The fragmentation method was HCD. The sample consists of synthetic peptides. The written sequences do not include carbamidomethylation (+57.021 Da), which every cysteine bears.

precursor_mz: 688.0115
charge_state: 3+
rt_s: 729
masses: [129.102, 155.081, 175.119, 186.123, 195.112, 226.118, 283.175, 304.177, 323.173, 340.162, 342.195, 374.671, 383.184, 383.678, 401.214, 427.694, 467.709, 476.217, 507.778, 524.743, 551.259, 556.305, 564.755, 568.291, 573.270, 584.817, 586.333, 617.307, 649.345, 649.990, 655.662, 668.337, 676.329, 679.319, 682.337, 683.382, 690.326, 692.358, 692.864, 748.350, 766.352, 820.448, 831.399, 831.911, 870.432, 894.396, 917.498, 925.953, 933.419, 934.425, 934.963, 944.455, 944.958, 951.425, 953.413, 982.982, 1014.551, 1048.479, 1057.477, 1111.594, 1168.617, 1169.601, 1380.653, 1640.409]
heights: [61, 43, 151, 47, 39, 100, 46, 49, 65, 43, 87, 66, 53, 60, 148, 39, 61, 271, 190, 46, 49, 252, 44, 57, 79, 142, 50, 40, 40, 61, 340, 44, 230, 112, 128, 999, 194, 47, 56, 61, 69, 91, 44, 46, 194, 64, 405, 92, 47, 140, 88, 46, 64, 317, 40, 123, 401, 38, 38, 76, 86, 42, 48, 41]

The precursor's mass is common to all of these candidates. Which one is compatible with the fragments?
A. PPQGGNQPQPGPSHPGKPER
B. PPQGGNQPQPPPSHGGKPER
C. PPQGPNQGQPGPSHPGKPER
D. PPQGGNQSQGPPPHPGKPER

D, peptide PPQGGNQSQGPPPHPGKPER.

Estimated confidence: 0.99
Explained peaks: y6 = 683.382, y8 = 917.498, y9 = 1014.551, y19+++ = 655.662, b10 = 951.425, y10++ = 556.305, y17++ = 870.432, b14++ = 690.326, y9++ = 507.778, y1 = 175.119, y3 = 401.214, y11++ = 584.817, prec-NH3+++ = 682.337, y19++ = 982.982, b7 = 679.319, int(PQ) = 226.118, y18-NH3++ = 925.953, y7 = 820.448, y6++ = 342.195, y11 = 1168.617, y10 = 1111.594, b8 = 766.352, b3 = 323.173, b9 = 894.396, b19++ 13C = 944.958, b8-H2O = 748.350, y13++ 13C = 692.864, y5 = 586.333, b6 = 551.259, y13++ = 692.358, int(GK) = 186.123, b10-H2O = 933.419, int(PGK) = 283.175, b19++ = 944.455, b17++ = 831.399, int(GP) = 155.081, int(PQGG) = 340.162, b2 = 195.112, b11 = 1048.479